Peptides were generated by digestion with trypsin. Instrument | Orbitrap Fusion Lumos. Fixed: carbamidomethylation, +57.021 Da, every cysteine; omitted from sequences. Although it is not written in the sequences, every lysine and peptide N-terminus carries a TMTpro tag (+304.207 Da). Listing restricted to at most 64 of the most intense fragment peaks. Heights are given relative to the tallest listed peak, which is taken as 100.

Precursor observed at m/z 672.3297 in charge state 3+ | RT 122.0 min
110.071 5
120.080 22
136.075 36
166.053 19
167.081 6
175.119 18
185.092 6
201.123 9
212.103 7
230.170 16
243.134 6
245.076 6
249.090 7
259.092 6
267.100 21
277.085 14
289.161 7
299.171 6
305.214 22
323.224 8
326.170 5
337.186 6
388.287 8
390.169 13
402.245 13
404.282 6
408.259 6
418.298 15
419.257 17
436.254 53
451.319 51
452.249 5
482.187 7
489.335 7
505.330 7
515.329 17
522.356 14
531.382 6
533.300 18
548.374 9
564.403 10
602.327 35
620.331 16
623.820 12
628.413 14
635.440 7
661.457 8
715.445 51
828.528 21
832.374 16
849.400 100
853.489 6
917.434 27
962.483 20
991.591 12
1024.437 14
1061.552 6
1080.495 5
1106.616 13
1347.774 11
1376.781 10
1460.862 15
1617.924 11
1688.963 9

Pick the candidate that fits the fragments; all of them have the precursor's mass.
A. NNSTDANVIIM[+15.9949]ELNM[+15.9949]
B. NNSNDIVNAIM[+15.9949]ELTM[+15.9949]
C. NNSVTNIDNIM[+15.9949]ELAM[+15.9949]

It is B, NNSNDIVNAIM[+15.9949]ELTM[+15.9949].

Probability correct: 99%
Identified fragments: 849.400 (b5), 305.214 (whole tag), 267.100 (y2), 962.483 (b6), 166.053 (y1), 533.300 (b2), 419.257 (b1), 620.331 (b3), 832.374 (b5-NH3), 390.169 (IM[+15.9949]E internal), 249.090 (y2-H2O), 1061.552 (b7), 299.171 (NAI internal)